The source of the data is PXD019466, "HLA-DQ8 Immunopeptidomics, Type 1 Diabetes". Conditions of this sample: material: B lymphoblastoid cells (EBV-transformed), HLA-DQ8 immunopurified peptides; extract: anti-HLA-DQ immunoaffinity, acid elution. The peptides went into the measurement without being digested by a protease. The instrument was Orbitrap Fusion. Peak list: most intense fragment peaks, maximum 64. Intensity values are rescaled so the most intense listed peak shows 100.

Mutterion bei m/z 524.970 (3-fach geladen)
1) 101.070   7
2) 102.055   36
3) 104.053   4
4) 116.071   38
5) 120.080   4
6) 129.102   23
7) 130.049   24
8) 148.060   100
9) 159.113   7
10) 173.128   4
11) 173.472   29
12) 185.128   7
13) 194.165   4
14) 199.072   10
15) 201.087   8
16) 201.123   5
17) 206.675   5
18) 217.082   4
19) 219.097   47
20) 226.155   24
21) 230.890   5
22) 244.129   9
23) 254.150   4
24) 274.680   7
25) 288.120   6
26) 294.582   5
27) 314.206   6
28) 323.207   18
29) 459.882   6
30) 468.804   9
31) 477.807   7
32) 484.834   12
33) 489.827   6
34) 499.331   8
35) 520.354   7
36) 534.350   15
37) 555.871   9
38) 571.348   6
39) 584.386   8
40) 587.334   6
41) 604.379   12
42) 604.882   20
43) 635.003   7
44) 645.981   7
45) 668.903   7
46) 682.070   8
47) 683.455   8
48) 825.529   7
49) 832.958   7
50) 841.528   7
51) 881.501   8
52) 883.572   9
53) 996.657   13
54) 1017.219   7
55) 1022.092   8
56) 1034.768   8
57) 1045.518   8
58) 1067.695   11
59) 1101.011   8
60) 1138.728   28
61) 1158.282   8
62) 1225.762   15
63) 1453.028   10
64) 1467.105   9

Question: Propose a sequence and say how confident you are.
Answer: SVRKIVSLLAASEAE (very high, 99%)

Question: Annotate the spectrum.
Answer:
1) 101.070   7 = none
2) 102.055   36 = imm E
3) 104.053   4 = none
4) 116.071   38 = none
5) 120.080   4 = none
6) 129.102   23 = none
7) 130.049   24 = y(1)-H2O
8) 148.060   100 = y(1)
9) 159.113   7 = a(2)
10) 173.128   4 = internal-SL-CO
11) 173.472   29 = none
12) 185.128   7 = internal-LA
13) 194.165   4 = none
14) 199.072   10 = internal-SE-H2O
15) 201.087   8 = y(2)-H2O
16) 201.123   5 = internal-SL
17) 206.675   5 = none
18) 217.082   4 = internal-SE
19) 219.097   47 = y(2)
20) 226.155   24 = none
21) 230.890   5 = none
22) 244.129   9 = none
23) 254.150   4 = none
24) 274.680   7 = none
25) 288.120   6 = internal-ASE
26) 294.582   5 = none
27) 314.206   6 = internal-SLL
28) 323.207   18 = none
29) 459.882   6 = none
30) 468.804   9 = none
31) 477.807   7 = none
32) 484.834   12 = none
33) 489.827   6 = b(9)-H2O²⁺
34) 499.331   8 = none
35) 520.354   7 = none
36) 534.350   15 = b(10)²⁺
37) 555.871   9 = none
38) 571.348   6 = none
39) 584.386   8 = b(5)
40) 587.334   6 = none
41) 604.379   12 = b(12)-H2O²⁺
42) 604.882   20 = none
43) 635.003   7 = none
44) 645.981   7 = none
45) 668.903   7 = b(13)-H2O²⁺
46) 682.070   8 = none
47) 683.455   8 = b(6)
48) 825.529   7 = none
49) 832.958   7 = none
50) 841.528   7 = none
51) 881.501   8 = none
52) 883.572   9 = b(8)
53) 996.657   13 = b(9)
54) 1017.219   7 = none
55) 1022.092   8 = none
56) 1034.768   8 = none
57) 1045.518   8 = none
58) 1067.695   11 = b(10)
59) 1101.011   8 = none
60) 1138.728   28 = b(11)
61) 1158.282   8 = none
62) 1225.762   15 = b(12)
63) 1453.028   10 = none
64) 1467.105   9 = none

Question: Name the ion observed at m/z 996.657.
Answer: m/z 996.657 corresponds to b(9), i.e. the first 9 residues (SVRKIVSLL), charge 1+.

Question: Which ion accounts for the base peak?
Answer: Ion y(1) is the peak at m/z 148.060: the last residue (E), charge 1+.

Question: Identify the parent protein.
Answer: Legumain (LGMN, Q99538), residues 348 to 362.

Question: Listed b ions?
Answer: b5, b6, b8, b9, b10, b11 and b12.